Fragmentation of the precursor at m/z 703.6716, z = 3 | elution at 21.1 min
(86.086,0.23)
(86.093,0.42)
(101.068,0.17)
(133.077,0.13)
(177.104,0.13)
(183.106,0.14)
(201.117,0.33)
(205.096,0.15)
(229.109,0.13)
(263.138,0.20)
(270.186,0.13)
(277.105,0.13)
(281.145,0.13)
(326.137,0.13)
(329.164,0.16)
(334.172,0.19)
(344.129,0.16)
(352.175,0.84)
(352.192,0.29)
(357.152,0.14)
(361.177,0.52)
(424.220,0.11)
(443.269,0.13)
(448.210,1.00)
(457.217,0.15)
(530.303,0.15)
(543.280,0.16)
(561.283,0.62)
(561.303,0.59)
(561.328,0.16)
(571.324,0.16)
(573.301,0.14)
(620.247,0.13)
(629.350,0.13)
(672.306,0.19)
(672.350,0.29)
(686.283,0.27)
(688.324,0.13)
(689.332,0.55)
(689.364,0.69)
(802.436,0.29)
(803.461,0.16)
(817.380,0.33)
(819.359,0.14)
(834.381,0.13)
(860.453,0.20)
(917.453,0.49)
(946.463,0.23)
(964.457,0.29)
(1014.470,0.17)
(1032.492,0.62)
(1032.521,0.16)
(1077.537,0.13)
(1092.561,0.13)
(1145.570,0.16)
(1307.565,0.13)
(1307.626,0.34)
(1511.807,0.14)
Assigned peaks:
m/z 86.093: immonium L/I
m/z 361.177: y3
m/z 448.210: y4
m/z 543.280: y5-H2O
m/z 561.303: y5
m/z 573.301: b5
m/z 688.324: b6
m/z 689.364: y6
m/z 802.436: y7
m/z 817.380: b7
m/z 834.381: y14^2+
m/z 917.453: y8
m/z 964.457: b8
m/z 1014.470: y9-H2O
m/z 1032.492: y9
m/z 1077.537: b9
m/z 1145.570: y10
m/z 1307.565: b11
Candidate: LSLQMDEFLDDLQLSGER [confident]
PTMs: none | Elemental formula: C90H145N23O33S | Precursor mass error: -7.9 ppm | Explained intensity: 43% | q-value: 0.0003 | Observed mass: 2107.993 Da | Order not shown by the fragments: L1-Q4, G16-R18

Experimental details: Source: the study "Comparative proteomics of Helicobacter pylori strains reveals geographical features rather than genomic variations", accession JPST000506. Conditions of this sample: organism: Helicobacter pylori. Protease: trypsin.